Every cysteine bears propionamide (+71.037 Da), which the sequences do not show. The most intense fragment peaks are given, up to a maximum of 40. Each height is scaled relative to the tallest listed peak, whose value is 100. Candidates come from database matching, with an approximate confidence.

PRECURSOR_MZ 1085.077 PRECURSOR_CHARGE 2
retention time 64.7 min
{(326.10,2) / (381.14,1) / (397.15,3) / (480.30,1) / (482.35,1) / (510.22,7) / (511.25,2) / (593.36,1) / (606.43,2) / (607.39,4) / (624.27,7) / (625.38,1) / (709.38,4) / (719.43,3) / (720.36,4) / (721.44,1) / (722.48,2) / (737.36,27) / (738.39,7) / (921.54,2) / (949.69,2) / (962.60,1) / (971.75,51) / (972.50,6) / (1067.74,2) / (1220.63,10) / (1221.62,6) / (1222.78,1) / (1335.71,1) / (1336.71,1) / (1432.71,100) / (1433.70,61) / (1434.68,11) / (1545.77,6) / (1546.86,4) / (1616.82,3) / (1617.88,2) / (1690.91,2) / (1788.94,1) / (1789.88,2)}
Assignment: NIPLDAIPDPSDTQVIVYAK
Assignment confidence: near certain, 99%
Explained intensity: 86%
Backbone bonds with an ion: 8 of 19
Marked peaks: y3 at 381.14; y4 at 480.30; y5 at 593.36; b6-NH3 at 607.39; b6 at 624.27; b6 13C at 625.38; a7 at 709.38; b7-H2O at 719.43; b7-NH3 at 720.36; b7-NH3 13C at 721.44; b7 at 737.36; b7 13C at 738.39; y18 2+ at 971.75; y11 at 1220.63; y11 13C at 1221.62; y13 at 1432.71; y13 13C at 1433.70; y14 at 1545.77; y14 13C at 1546.86; y15 at 1616.82; y15 13C at 1617.88; b17 at 1788.94

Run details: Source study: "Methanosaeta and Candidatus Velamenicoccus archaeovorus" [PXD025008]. Conditions of this sample: run type: fraction series; organism: Methanosaeta and Candidatus Velamenicoccus archaeovorus (enrichment culture); material: cells; medium: methanogenic medium with limonene as carbon source; extract: 10 000 S pellet (10kS cells); fraction: gel slice 02. Protein digestion was performed with trypsin. Acquisition details: instrument LTQ Orbitrap Velos, fragmentation CID. Fragment masses are of low resolution, good to about 0.5 m/z.